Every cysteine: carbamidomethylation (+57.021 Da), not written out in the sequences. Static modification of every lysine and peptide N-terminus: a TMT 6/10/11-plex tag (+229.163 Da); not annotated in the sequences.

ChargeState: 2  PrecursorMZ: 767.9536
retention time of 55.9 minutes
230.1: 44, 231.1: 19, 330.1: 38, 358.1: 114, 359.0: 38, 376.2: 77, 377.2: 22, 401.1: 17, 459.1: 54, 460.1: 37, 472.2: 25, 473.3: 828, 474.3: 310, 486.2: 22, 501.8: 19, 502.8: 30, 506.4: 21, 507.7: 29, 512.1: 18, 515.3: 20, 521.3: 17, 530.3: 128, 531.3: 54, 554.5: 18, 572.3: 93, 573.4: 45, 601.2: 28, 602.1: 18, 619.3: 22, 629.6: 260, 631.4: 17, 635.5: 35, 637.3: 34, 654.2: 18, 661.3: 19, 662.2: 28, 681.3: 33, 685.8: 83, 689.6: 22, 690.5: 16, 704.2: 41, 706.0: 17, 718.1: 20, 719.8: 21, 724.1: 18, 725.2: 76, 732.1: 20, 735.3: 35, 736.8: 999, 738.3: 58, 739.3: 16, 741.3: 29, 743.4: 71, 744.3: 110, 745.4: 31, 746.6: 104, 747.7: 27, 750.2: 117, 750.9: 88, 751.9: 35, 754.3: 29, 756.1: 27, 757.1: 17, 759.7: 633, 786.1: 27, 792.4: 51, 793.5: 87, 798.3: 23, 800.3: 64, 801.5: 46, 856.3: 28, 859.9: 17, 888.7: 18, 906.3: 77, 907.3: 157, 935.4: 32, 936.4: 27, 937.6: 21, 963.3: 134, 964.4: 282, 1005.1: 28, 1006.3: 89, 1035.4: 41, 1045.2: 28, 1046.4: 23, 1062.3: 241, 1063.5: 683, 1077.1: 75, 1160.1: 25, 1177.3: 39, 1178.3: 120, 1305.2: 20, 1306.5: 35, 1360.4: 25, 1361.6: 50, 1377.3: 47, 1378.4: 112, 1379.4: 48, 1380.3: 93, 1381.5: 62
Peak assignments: 376.2 (y1+); 473.3 (y2+); 572.3 (y3+); 735.3 (y4+); 792.4 (y5+); 906.3 (y6+); 358.1 (b1+); 459.1 (b2+); 530.3 (b3+); 629.6 (b4+); 743.4 (b5+); 800.3 (b6+); 963.3 (b7+); 1062.3 (b8+); 725.2 (b5-H2O+); 330.1 (a1+); 601.2 (a4+); 935.4 (a7+); 759.7 (precursor-NH3++); 359.0 (b1+ isotope); 377.2 (y1+ isotope); 474.3 (y2+ isotope); 531.3 (b3+ isotope); 573.4 (y3+ isotope)
Peptide candidates:
  QTAVNGYVPK: 0.99
Mods: only the fixed ones
Monoisotopic mass: 1533.8921 Da
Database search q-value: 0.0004
Taxon: Mus musculus
Stretches of unproven order: none

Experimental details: Organism of origin: Mus musculus. Jejunal tissue lysed by bead-beating, trypsin digested, TMT 6-plex labelled, C18 nanoLC 120 min gradient, Orbitrap Fusion Lumos with MS2 and MS3 (SPS) acquisition. Recorded for this sample: material: jejunal tissue. Cleaved with trypsin. Run on Orbitrap Fusion Lumos, fragmented with CID. Fragment tolerance: 0.5 m/z.